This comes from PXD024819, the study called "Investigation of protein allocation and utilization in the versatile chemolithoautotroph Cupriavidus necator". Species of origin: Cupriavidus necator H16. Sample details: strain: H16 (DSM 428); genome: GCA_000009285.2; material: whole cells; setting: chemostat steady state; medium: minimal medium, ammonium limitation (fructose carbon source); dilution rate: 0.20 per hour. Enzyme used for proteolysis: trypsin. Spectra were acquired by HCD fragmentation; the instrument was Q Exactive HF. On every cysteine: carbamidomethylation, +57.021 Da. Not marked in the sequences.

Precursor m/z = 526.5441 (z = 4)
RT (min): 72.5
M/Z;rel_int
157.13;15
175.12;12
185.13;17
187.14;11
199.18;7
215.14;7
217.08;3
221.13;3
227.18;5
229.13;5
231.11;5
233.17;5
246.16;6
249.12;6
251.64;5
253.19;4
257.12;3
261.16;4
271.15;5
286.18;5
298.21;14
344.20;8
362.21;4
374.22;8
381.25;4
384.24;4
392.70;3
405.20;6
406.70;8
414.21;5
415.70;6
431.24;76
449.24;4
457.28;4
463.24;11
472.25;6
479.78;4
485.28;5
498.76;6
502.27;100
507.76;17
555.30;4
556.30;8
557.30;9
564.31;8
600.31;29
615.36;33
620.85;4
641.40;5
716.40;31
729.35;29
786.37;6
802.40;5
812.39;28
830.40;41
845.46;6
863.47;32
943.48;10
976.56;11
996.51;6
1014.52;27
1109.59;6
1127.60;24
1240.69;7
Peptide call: NRITDETLALLFTLAGQAR
Probability correct: 0.99
Modified residues: none | Formula: C92H155N27O29 | Precursor error: -0.5 ppm | Share of listed intensity explained: 93% | Bonds covered: 17 of 18 | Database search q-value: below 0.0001 | Protein match: Glucose-6-phosphate isomerase (pgi, A0A367PP89)
Ions assigned: 157.13: int LA-CO; 175.12: y1; 185.13: int LA; 187.14: int IT-CO; 199.18: int LL-CO; 215.14: int IT; 217.08: int TD; 221.13: int FT-CO; 227.18: int LL; 229.13: y2-NH3; 231.11: int FT-H2O; 233.17: int LF-CO; 246.16: y2; 249.12: int FT; 251.64: y5²⁺; 257.12: int AGQ; 261.16: int LF; 271.15: b2; 286.18: int TLA; 298.21: int LAL; 344.20: int LFT-H2O; 362.21: int LFT; 374.22: y3; 384.24: b3; 406.70: b7-H2O²⁺; 414.21: y4-NH3; 415.70: b7²⁺; 431.24: y4; 463.24: b8-H2O²⁺; 472.25: b8²⁺; 479.78: y9-H2O²⁺; 485.28: b4; 498.76: b9-H2O²⁺; 502.27: y5; 507.76: b9²⁺; 555.30: b10-H2O²⁺; 564.31: b10²⁺; 600.31: b5; 615.36: y6; 620.85: b11²⁺; 716.40: y7; 729.35: b6; 802.40: a7; 812.39: b7-H2O; 830.40: b7; 845.46: y8-H2O; 863.47: y8; 943.48: b8; 976.56: y9; 996.51: b9-H2O; 1014.52: b9; 1109.59: b10-H2O; 1127.60: b10; 1240.69: b11